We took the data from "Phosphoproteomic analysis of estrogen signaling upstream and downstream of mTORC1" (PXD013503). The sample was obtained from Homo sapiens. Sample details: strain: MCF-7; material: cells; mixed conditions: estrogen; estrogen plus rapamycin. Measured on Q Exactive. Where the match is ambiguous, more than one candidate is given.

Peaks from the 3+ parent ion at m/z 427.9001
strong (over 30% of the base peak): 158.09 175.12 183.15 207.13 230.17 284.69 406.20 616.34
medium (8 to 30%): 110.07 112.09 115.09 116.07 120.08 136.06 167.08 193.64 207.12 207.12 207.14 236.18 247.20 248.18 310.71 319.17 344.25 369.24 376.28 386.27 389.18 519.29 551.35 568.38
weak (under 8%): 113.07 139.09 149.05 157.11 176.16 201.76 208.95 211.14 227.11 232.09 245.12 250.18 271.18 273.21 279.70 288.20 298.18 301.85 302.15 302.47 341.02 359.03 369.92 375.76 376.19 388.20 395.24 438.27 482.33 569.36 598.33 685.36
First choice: (+229.16)-S(+79.97)LRLPSGSR - likely, 80%; alternatively (+229.16)-S(+79.97)LRPLSGSR - unlikely, 15%
Observed mass: 1280.678 Da
Explained peaks (first sequence):
175.12,y1
319.17,y3
406.20,y4
616.34,y6
157.11,y1-H2O
158.09,y1-NH3
245.12,y2-NH3
302.15,y3-NH3
388.20,y4-H2O
389.18,y4-NH3
598.33,y6-H2O
568.38,b3-H3PO4
284.69,b3-H3PO4^2
395.24,precursor-H3PO4^3
232.09,int SGS
298.18,int LPS
112.09,immonium R-NH3
230.17,intact tag